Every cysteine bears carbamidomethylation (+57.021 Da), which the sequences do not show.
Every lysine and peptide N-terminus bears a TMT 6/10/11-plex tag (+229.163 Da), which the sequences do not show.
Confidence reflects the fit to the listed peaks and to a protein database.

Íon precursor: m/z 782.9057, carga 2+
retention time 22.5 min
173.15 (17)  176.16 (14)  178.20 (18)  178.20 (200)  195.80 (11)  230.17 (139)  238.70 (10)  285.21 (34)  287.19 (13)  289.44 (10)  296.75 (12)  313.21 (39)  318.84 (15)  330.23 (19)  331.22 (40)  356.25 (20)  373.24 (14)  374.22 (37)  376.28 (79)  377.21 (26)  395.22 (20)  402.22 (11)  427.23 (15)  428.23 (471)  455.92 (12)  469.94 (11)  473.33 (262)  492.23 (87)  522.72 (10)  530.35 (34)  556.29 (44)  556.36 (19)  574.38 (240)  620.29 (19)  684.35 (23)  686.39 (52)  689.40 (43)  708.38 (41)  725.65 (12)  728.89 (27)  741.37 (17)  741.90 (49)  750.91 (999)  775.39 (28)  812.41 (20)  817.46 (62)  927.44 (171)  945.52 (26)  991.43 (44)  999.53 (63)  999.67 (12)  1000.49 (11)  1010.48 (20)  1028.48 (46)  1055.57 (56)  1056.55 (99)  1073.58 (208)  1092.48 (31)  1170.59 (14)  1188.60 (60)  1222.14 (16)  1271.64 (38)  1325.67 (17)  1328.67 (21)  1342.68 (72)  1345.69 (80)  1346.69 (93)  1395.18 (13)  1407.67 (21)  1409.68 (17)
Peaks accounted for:
750.91,parent-CH4SO²⁺
428.23,b2-CH4SO
473.33,y2
574.38,y3
1073.58,y8
927.44,b7-CH4SO
230.17,cleaved tag
1056.55,y8-NH3
492.23,b2
376.28,y1
817.46,y6
1188.60,y9
1055.57,y8-H2O
1028.48,b8-CH4SO
556.29,b3-CH4SO
991.43,b7
689.40,y4
1092.48,b8
377.21,b1
945.52,y7
684.35,b4-CH4SO
812.41,b6-CH4SO
556.36,y3-H2O
620.29,b3
741.37,b5-CH4SO
1170.59,y9-H2O
Sequences that fit:
1. M[Oxidation]N[Deamidated]QQGADTPK	99%
Modifications: oxidation on M1 and deamidation on N2 | Molecular formula: C59[13C]8H111N15[15N]2O23S | Theoretical neutral mass: 1563.7969 Da | Precursor mass error: -0.0 ppm | Intensity explained: 71% | Backbone bonds with an ion: 8 of 9 | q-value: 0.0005 | Protein: SEC14-like protein 2 (Sec14l2, Q99J08) | Protein positions: 394-403 | Measured neutral mass: 1563.797 Da

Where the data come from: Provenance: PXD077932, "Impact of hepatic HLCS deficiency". The sample was prepared from Mus musculus. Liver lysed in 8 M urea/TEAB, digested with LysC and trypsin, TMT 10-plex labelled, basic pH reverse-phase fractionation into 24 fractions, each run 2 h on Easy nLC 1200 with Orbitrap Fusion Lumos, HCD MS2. The enzyme used for digestion was trypsin. Recorded with HCD fragmentation (instrument: Orbitrap Fusion Lumos).